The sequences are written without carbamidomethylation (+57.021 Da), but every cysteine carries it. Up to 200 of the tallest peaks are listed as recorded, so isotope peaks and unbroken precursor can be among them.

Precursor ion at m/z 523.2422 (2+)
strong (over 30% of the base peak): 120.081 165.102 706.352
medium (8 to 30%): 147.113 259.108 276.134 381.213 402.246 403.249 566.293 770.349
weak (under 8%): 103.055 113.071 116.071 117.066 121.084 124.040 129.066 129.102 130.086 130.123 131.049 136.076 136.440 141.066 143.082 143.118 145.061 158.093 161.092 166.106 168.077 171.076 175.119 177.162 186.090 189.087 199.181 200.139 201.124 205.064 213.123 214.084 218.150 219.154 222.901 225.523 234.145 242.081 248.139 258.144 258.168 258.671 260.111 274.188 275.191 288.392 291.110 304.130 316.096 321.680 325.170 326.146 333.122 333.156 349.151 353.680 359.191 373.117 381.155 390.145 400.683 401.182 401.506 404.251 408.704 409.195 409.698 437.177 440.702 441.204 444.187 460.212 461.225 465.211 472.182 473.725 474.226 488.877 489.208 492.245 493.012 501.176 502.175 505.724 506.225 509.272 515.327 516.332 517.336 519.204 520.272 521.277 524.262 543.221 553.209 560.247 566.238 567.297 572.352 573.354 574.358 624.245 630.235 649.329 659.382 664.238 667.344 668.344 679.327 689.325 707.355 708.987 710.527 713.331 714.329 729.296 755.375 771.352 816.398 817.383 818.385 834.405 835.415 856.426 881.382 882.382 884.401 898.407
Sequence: FQGM[Oxidation]GQYAK (confidence 99%)
Modifications: oxidation on M4
Molecular formula: C46H68N12O14S
Mass error: -0.0 ppm
Intensity explained: 52%
Bond coverage: 8 of 8
Precursor neutral mass: 1044.470 Da
Order taken from the database: none
Peaks accounted for: imm. F at 120.081, y7-CH4SO at 706.352, y7 at 770.349, y1 at 147.113, b2 at 276.134, b2-NH3 at 259.108, y5 at 566.293, y3 at 381.213, y2 at 218.150, y1-H2O at 129.102, y7-CH4SO M+1 at 707.355, y7 M+1 at 771.352, y1-NH3 at 130.086, imm. Y at 136.076, y8-NH3 at 881.382, imm. F M+1 at 121.084, internal QGM[Oxidation]G at 390.145, b3 at 333.156, y6 at 713.331, y5 M+1 at 567.297, internal QGM[Oxidation] at 333.122, internal GM[Oxidation] at 205.064, y8-NH3 M+1 at 882.382, y6-CH4SO at 649.329, y2-H2O at 200.139, y8-CH4SO at 834.405, y4 at 509.272, y8 at 898.407, y2 M+1 at 219.154, b5-H2O at 519.204, y4-NH3 at 492.245, a2 at 248.139, y8-CH4SO M+1 at 835.415, b2-NH3 M+1 at 260.111, y2-NH3 at 201.124, y6 M+1 at 714.329, internal GQY at 349.151

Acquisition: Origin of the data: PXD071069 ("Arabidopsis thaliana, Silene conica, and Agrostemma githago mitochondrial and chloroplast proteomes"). The sample: organism: Arabidopsis thaliana; strain: Col-0; material: purified chloroplasts from rosette leaves; time: about 9 weeks after sowing; medium: potting mix, short day (10 h light); extract: PreOmics iST lysis, S-trap tryptic digest. Proteins were proteolysed with trypsin. Precursors were fragmented using HCD; instrument: Q Exactive HF.